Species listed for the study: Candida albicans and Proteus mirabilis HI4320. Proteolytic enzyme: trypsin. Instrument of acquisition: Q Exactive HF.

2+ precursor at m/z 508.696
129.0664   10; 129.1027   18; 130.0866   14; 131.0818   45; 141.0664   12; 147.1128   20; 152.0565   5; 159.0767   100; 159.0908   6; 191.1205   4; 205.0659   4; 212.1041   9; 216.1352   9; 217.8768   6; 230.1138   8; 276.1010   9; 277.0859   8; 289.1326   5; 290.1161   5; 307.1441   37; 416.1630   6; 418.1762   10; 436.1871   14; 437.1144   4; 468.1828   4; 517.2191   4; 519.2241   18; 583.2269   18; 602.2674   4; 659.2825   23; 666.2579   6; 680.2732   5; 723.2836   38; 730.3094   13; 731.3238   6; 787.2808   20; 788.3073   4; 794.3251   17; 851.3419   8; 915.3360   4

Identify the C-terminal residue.
K, that is, lysine.

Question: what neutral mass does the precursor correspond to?
M = (m/z − 1.00728) × 2 = 1015.377 Da.

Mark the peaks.
  147.1128 y1 +K
  307.1441 y2 +C[Carbamidomethyl]
  436.1871 y3 +E
  583.2269 y4 +M[Oxidation]
  787.2808 y6 +GM[Oxidation]
  915.3360 y8 +GA
  159.0767 b2 +TG
  230.1138 b3 +A
  129.1027 y1-18
  130.0866 y1-17
  289.1326 y2-18
  290.1161 y2-17
  418.1762 y3-18
  519.2241 y4-64
  666.2579 y5-64
  723.2836 y6-64
  851.3419 y8-64
  141.0664 b2-18
  212.1041 b3-18
  416.1630 b5-18
  131.0818 a2
  129.0664 GA internal
  205.0659 GM[Oxidation] internal
  276.1010 AGM[Oxidation] internal
  277.0859 M[Oxidation]E internal
  437.1144 M[Oxidation]EC[Carbamidomethyl] internal

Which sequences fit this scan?
TGAGM[Oxidation]M[Oxidation]EC[Carbamidomethyl]K
Probability: 99%

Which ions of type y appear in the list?
y1, y2, y3, y4, y6 and y8.

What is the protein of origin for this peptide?
Elongation factor Ts (tsf, B4F2D2, Proteus mirabilis), residues 16 to 24.